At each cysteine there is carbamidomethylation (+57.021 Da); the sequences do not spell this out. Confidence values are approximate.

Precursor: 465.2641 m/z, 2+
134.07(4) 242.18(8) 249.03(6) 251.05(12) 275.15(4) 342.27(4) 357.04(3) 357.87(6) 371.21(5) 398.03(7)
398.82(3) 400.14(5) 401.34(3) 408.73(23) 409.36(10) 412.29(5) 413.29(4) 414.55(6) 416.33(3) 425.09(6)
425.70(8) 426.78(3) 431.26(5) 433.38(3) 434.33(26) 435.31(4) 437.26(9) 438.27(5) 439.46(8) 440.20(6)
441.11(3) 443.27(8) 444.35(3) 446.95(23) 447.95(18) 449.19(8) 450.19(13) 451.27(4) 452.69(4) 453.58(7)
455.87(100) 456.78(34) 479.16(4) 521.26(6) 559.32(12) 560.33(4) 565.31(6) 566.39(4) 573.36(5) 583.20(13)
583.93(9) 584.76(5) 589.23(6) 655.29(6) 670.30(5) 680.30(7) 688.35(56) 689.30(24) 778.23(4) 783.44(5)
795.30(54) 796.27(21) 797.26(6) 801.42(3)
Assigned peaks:
275.15: y3
412.29: y4
559.32: y5
688.35: y6
408.73: y7^2
242.18: b2
371.21: b3
655.29: b5
783.44: b7
670.30: y6-H2O
455.87: parent-H2O^2
560.33: y5+i
689.30: y6+i
Best candidate: LKEFHGAK (near certain, 99%)
Modifications: none
Precursor error: +0.6 ppm
Matched intensity: 37%
Backbone bonds with an ion: 6 of 7
Protein: Glutamine amidotransferase-like class 1 domain-containing protein 3, mitochondrial (Gatd3, Q9D172)
Taxon: Mus musculus
Precursor neutral mass: 928.514 Da
Specificity: one end was not made by the enzyme

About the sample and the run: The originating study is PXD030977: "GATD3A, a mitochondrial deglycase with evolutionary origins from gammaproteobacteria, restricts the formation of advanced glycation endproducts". Derived from Mus musculus. Experimental condition: strain: C57BL/6J; material: heart left ventricle mitochondria; genotype: Gatd3a FLAG knock-in (homozygous); extract: anti-FLAG co-immunoprecipitation of GATD3A. Digested with trypsin. Fragmentation by CID; spectra measured on Orbitrap Fusion Lumos. The fragment scans are low resolution (about ±0.5 m/z).